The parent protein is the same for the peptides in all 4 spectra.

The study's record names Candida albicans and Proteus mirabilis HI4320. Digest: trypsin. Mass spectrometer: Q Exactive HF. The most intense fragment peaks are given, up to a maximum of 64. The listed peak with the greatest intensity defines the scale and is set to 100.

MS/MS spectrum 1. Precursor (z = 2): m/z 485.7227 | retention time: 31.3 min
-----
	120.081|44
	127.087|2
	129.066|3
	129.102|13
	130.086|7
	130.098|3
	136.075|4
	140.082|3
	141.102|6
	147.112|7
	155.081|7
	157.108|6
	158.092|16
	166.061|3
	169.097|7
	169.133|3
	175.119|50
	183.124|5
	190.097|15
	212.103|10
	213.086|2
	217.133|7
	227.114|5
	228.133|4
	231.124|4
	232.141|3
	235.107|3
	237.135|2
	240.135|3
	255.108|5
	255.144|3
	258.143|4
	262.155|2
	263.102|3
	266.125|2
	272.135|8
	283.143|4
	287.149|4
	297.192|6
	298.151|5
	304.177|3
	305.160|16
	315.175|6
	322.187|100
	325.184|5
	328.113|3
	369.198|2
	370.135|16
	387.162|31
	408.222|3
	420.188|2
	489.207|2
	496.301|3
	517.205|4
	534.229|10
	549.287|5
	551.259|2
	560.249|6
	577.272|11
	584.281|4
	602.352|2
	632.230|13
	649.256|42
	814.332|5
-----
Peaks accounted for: {"y1 +R": 175.119, "y2 +F": 322.187, "y4 +FD": 584.281, "y6 +DD": 814.332, "b2 +RD": 272.135, "b3 +D": 387.162, "b4 +F": 534.229, "b5 +D": 649.256, "y1-H2O": 157.108, "y1-NH3": 158.092, "y2-H2O": 304.177, "y2-NH3": 305.160, "y3-NH3": 420.188, "b2-NH3": 255.108, "b3-NH3": 370.135, "b4-NH3": 517.205, "b5-NH3": 632.230, "DF-CO internal": 235.107, "DF internal": 263.102, "imm(F)": 120.081}
Peptide call: RDDFDFR, 0.99

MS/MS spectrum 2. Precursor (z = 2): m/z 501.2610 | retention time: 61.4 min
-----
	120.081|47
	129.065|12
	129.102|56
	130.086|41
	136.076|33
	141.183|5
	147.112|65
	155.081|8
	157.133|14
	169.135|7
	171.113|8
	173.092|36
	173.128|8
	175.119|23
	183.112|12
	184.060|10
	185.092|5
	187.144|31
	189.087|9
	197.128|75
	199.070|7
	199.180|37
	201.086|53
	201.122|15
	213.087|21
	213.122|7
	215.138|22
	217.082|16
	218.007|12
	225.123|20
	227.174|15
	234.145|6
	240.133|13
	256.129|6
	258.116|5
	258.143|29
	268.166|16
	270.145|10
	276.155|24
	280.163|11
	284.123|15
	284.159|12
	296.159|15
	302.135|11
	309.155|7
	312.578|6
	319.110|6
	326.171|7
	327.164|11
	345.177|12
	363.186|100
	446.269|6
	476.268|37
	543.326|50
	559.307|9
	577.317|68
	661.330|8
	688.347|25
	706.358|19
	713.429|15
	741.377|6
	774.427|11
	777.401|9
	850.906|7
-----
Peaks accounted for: {"y1 +K": 147.112, "y2 +E": 276.155, "y3 +S": 363.186, "y4 +L": 476.268, "y5 +T": 577.317, "y6 +E": 706.358, "y7 +A": 777.401, "b2 +(pyro)-QL": 225.123, "b3 +A": 296.159, "y1-H2O": 129.102, "y1-NH3": 130.086, "y2-H2O": 258.143, "y3-H2O": 345.177, "y5-H2O": 559.307, "y6-H2O": 688.347, "a2": 197.128, "a3": 268.166, "AE-CO internal": 173.092, "LS-CO internal": 173.128, "LS-H2O internal": 183.112, "TL-CO internal": 187.144, "SE-CO internal": 189.087, "SE-H2O internal": 199.070, "AE internal": 201.086, "LS internal": 201.122, "TL internal": 215.138, "SE internal": 217.082, "AET-H2O internal": 284.123, "AET internal": 302.135}
Peptide call: (pyro)-QLAETLSEK, 0.99

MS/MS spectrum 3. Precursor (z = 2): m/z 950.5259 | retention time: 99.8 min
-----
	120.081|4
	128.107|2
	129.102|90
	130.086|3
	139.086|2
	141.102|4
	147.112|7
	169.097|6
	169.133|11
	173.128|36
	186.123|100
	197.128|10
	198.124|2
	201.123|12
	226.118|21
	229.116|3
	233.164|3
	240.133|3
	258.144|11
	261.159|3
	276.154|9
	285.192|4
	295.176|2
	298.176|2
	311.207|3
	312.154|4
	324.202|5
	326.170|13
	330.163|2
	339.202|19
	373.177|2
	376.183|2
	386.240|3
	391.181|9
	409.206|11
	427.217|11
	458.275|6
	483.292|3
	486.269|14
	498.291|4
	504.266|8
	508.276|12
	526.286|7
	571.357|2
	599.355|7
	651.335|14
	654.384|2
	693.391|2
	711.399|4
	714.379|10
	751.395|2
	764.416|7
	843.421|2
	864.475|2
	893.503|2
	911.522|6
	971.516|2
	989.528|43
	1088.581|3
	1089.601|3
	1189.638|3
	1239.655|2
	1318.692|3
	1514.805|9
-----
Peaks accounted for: {"y1 +K": 147.112, "y2 +E": 276.154, "y3 +D": 391.181, "y4 +I": 504.266, "y5 +F": 651.335, "y6 +I": 764.416, "y8 +PQ": 989.528, "y10 +TV": 1189.638, "y11 +E": 1318.692, "y13 +PV": 1514.805, "b2 +TV": 201.123, "b3 +G": 258.144, "b4 +K": 386.240, "b5 +P": 483.292, "b7 +VE": 711.399, "b9 +TV": 911.522, "y1-H2O": 129.102, "y1-NH3": 130.086, "y3-H2O": 373.177, "y8-H2O": 971.516, "y8-H2O²⁺": 486.269, "b3-H2O": 240.133, "b7-H2O": 693.391, "b9-H2O": 893.503, "a2": 173.128, "VGK internal": 285.192, "TVP internal": 298.176, "VET-H2O internal": 312.154, "PVE internal": 326.170, "VET internal": 330.163, "PQI internal": 339.202, "FID internal": 376.183, "PVET internal": 427.217, "PVETV internal": 526.286, "PQIFI internal": 599.355, "PQIFID internal": 714.379, "imm(F)": 120.081}
Peptide call: TVGKPVETVPQIFIDEK, 0.99

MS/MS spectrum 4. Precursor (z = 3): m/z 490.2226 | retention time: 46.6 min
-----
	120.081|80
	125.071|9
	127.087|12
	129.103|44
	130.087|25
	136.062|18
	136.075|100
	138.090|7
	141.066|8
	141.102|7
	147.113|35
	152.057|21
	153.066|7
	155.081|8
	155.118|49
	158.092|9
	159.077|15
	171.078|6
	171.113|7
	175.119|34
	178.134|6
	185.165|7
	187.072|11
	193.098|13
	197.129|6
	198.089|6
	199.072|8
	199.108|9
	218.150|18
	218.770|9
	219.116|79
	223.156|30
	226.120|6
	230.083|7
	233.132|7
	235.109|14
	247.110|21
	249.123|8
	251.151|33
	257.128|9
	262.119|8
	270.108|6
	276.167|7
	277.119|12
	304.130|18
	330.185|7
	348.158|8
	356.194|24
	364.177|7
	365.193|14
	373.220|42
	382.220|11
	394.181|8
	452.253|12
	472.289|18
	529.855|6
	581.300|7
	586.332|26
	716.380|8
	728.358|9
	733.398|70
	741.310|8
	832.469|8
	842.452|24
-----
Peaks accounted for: {"y1 +K": 147.113, "y2 +A": 218.150, "y4 +AY": 452.253, "y5 +E": 581.300, "y6 +F": 728.358, "b2 +HI": 251.151, "b4 +GG": 365.193, "b7 +C(cam)TD": 741.310, "y1-H2O": 129.103, "y1-NH3": 130.087, "a2": 223.156, "FEA internal": 348.158, "imm(F)": 120.081, "imm(Y)": 136.075}
Peptide call: HIGGC(cam)TDFEAYAK, 0.99
Likely also present: M(ox)VFNVPTR [z=2] - y1 175.119, b2 247.110, y2 276.167, y3 373.220, b3 394.181, y4 472.289, y5 586.332, y6 733.398, y7 832.469

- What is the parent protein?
  Glutaredoxin (grxA, B4ET14, Proteus mirabilis).

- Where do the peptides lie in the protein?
  QLAETLSEK (19-27), RDDFDFR (28-34), TVGKPVETVPQIFIDEK (51-67), HIGGCTDFEAYAK (68-80).

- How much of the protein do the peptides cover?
  46 of 87 residues covered (53%).